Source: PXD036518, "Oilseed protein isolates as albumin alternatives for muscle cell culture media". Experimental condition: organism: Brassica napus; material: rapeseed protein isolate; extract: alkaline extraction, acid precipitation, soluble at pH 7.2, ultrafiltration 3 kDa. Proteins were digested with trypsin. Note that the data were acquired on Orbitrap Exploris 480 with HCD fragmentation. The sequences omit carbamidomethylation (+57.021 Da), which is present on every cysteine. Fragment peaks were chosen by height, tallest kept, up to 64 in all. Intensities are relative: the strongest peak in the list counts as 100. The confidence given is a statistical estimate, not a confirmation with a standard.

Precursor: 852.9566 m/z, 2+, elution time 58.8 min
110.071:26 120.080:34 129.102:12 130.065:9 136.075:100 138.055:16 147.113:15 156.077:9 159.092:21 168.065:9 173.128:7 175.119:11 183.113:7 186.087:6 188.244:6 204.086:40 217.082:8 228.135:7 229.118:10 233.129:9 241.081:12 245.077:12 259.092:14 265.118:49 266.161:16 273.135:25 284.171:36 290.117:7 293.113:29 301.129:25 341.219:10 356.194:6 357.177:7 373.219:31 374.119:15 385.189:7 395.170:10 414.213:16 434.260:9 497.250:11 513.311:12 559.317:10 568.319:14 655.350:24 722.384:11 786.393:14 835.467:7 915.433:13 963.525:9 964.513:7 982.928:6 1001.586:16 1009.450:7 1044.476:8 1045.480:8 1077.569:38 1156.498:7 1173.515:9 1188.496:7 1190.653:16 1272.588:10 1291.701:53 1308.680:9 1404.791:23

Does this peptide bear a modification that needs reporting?
None to report.

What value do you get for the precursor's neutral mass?
Mass (neutral) 1703.899 Da, computed as (m/z − 1.00728) × 2.

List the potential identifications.
1. NWLTINQLYSVPTR, firm, 99%

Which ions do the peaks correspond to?
  175.119 y1 +R
  373.219 y3 +PT
  559.317 y5 +SV
  722.384 y6 +Y
  835.467 y7 +L
  963.525 y8 +Q
  1077.569 y9 +N
  1190.653 y10 +I
  1291.701 y11 +T
  1404.791 y12 +L
  301.129 b2 +NW
  414.213 b3 +L
  356.194 y3-17
  497.250 b4-18
  273.135 a2
  136.075 Y immonium
  159.092 W immonium

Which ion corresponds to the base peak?
The peak at m/z 136.075 is the ion Y immonium, which here means the immonium ion of tyrosine.

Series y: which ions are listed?
y1, y3, y5, y6, y7, y8, y9, y10, y11 and y12.

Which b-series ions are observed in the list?
b2 and b3.